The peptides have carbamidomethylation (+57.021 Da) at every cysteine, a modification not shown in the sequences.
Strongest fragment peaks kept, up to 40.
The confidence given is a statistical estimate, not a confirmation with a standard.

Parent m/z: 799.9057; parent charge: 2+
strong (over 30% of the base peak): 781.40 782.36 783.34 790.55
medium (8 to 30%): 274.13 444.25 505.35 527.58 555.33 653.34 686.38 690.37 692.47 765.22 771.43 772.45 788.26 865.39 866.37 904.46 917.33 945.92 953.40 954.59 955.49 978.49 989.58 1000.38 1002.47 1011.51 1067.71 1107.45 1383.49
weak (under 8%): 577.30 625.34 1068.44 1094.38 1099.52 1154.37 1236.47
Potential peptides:
1. SQFEELCAELLQK[+4.0251] (0.90)
Bonds covered: 6 of 12
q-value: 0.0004
From protein: Heat shock protein 105 kDa (HSPH1, Q92598)
Residues: 304-316
Protein's organism: Homo sapiens
Marked peaks: precursor-H2O++ 790.55, y7+ 865.39, y8+ 978.49, y7+ M+1 866.37, y11++ 692.47, y11+ 1383.49, y9+ 1107.45, y4+ 505.35, y10+ 1236.47, b9+ 1094.38

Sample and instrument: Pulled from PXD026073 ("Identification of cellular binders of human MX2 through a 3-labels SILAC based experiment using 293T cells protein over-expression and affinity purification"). The sample was prepared from Homo sapiens. The sample: strain: 293T; material: cell lysate; extract: streptavidin affinity purification. The peptides result from digestion with trypsin. Instrument: LTQ Orbitrap Velos. Fragments were measured at unit resolution, so match them within 0.5 m/z.